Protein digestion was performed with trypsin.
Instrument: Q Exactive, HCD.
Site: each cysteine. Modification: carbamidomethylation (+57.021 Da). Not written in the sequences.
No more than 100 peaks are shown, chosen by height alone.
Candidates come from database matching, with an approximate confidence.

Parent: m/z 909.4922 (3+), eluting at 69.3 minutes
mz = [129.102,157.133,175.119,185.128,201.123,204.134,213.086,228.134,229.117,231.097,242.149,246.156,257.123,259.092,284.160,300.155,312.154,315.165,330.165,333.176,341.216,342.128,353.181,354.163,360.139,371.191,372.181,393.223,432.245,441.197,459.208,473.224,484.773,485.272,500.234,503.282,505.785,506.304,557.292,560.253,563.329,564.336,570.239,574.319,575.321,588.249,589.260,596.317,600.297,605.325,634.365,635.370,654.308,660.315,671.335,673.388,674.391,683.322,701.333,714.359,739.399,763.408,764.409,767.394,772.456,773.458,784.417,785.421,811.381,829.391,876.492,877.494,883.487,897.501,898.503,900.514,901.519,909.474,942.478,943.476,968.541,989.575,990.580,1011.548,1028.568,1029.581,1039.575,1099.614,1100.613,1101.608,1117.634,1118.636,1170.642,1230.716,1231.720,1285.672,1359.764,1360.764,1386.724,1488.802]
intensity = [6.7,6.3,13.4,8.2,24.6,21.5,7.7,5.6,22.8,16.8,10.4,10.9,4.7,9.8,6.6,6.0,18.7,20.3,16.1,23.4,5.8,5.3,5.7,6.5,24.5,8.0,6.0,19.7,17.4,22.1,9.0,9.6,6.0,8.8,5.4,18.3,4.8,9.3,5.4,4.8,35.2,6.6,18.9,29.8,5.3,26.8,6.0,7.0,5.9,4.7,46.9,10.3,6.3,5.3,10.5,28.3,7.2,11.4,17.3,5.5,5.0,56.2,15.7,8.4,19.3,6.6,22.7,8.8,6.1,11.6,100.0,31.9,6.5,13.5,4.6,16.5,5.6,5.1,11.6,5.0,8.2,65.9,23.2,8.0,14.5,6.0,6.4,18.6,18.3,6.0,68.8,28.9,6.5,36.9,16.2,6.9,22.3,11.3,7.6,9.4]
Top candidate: LADSGLNIIAATSLTDAAQQVVAAVEGK - 0.99
Theoretical neutral mass: 2725.4498 Da
Precursor error: +1.8 ppm
Share of listed intensity explained: 34%
Bond coverage: 21 of 27
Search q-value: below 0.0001
Annotation: y1-H2O = 129.102, a2 = 157.133, b2 = 185.128, y2 = 204.134, int. VAA = 242.149, b3 = 300.155, int. LTD-H2O = 312.154, y3-H2O = 315.165, int. LTD = 330.165, y3 = 333.176, int. LNI = 341.216, int. AAVE = 371.191, y4 = 432.245, y5-H2O = 485.272, y5 = 503.282, y10-H2O^2 = 505.785, b6 = 557.292, y6 = 574.319, y6 M+1 = 575.321, b7-NH3 = 654.308, b7 = 671.335, y7 = 673.388, y7 M+1 = 674.391, b8-NH3 = 767.394, y8 = 772.456, y8 M+1 = 773.458, b8 = 784.417, b8 M+1 = 785.421, y9-NH3 = 883.487, b9 = 897.501, b9 M+1 = 898.503, y9 = 900.514, y9 M+1 = 901.519, b10 = 968.541, y10-NH3 = 1011.548, y10 = 1028.568, y10 M+1 = 1029.581, b11 = 1039.575, y11 = 1099.614, y11 M+1 = 1100.613, y11 M+2 = 1101.608, y12 = 1170.642, y13 = 1285.672, y14 = 1386.724